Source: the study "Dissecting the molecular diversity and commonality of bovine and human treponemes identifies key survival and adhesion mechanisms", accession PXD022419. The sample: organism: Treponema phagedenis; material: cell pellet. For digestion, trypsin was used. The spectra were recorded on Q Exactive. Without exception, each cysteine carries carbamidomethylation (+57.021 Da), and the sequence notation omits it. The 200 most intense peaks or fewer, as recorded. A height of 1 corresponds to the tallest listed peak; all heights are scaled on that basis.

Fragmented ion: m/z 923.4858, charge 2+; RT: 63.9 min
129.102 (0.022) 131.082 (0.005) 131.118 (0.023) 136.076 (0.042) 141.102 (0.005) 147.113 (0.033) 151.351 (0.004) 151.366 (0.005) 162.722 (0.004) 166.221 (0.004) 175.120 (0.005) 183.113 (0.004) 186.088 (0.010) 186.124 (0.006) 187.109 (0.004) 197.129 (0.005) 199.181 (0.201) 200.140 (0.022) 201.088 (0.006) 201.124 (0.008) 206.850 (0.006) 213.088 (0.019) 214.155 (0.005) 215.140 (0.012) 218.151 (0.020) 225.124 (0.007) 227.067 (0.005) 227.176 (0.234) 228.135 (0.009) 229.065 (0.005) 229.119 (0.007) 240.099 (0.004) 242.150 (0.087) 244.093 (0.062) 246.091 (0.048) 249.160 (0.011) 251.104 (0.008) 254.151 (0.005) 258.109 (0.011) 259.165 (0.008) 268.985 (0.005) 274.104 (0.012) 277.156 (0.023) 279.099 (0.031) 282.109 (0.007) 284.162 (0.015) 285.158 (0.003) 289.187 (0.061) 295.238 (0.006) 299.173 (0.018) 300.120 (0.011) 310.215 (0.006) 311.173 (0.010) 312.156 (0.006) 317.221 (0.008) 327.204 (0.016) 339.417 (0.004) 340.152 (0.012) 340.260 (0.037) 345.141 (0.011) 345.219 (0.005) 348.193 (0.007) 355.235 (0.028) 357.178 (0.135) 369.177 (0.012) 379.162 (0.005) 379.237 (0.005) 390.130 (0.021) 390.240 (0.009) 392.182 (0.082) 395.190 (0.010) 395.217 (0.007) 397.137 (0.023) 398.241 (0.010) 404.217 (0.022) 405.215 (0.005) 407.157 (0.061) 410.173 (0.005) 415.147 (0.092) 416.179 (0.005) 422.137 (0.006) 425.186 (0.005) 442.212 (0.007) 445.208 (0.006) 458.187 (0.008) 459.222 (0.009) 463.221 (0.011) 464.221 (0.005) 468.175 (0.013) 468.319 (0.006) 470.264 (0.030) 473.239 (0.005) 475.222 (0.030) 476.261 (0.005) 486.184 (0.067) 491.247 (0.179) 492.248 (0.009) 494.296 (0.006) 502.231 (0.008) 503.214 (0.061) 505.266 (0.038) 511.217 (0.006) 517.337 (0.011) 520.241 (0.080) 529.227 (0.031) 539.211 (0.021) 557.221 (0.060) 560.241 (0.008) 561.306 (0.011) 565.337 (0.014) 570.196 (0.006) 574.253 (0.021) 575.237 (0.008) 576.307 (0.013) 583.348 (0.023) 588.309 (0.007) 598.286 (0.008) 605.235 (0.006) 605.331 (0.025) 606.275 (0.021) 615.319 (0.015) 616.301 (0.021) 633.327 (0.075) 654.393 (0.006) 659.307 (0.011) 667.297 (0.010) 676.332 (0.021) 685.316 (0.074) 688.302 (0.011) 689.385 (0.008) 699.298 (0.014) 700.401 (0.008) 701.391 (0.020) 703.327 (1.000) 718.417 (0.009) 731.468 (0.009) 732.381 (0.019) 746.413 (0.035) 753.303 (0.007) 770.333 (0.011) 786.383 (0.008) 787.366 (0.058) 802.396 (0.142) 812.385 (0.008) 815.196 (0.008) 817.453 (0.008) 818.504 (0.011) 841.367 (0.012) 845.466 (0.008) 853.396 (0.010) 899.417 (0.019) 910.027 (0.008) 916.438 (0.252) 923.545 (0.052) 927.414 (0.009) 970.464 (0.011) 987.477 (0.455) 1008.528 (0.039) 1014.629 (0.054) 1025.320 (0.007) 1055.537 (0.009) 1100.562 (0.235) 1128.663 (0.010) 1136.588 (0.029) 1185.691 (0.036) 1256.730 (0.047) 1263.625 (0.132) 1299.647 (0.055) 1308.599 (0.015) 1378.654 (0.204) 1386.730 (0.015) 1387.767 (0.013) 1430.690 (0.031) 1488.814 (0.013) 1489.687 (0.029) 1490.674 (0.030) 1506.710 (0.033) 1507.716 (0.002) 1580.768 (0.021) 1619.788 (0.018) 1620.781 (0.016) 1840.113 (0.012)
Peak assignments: y(1)+ +K 147.113, y(2)+ +A 218.151, y(3)+ +A 289.187, y(4)+ +D 404.217, y(5)+ +S 491.247, y(6)+ +D 606.275, y(7)+ +P 703.327, y(8)+ +V 802.396, y(9)+ +N 916.438, y(10)+ +A 987.477, y(11)+ +L 1100.562, y(12)+ +Y 1263.625, y(13)+ +D 1378.654, y(14)+ +Q 1506.710, y(15)+ +I 1619.788, b(2)+ +LI 227.176, b(3)+ +I 340.260, b(4)+ +Q 468.319, b(5)+ +D 583.348, b(6)+ +Y 746.413, y(1)-H2O+ 129.102, y(2)-H2O+ 200.140, y(2)-NH3+ 201.124, y(5)-H2O+ 473.239, y(7)-H2O+ 685.316, y(9)-NH3+ 899.417, y(14)-NH3+ 1489.687, b(5)-H2O+ 565.337, a(2)+ 199.181, a(6)+ 718.417, internal-AN 186.088, internal-VP 197.129, internal-PD 213.088, internal-IQ-CO 214.155, internal-IQ 242.150, internal-QD 244.093, internal-YL-CO 249.160, internal-DY-CO 251.104, internal-DAA 258.109, internal-SDA 274.104, internal-YL 277.156, internal-DY 279.099, internal-PDS-H2O 282.109, internal-ANV 285.158, internal-LAN 299.173, internal-PDS 300.120, internal-NVP 311.173, internal-VPD 312.156, internal-SDAA 345.141, internal-YLA 348.193, internal-IIQ 355.235, internal-IQD 357.178, internal-DYL 392.182, internal-LANV 398.241, internal-QDY 407.157, internal-PDSD 415.147, internal-DYLA 463.221, internal-IIQD 470.264, internal-PDSDA 486.184, internal-IQDY 520.241, internal-PDSDAA 557.221, imm Y 136.076, internal-DYLA M+1 464.221, y(5)+ M+1 492.248, y(14)+ M+1 1507.716, y(15)+ M+1 1620.781
Top candidate: LIIQDYLANVPDSDAAK (confidence 99%)
Mods: none
Molecular formula: C82H132N20O28
Theoretical neutral mass: 1844.9520 Da
Precursor mass error: +2.7 ppm
Explained intensity: 73%
Bonds covered: 15 of 16
Neutral mass: 1844.957 Da
Further peaks fit a co-eluting peptide: MNITMAGNPVSLTGTLVK, 2+, precursor 923.99. Ions: b(2)+ 246.091, y(5)+ 517.337, y(7)+ 731.468, y(8)+ 818.504, y(11)+ 1128.663, y(12)+ 1185.691, y(13)+ 1256.730, y(14)+ 1387.767, y(15)+ 1488.814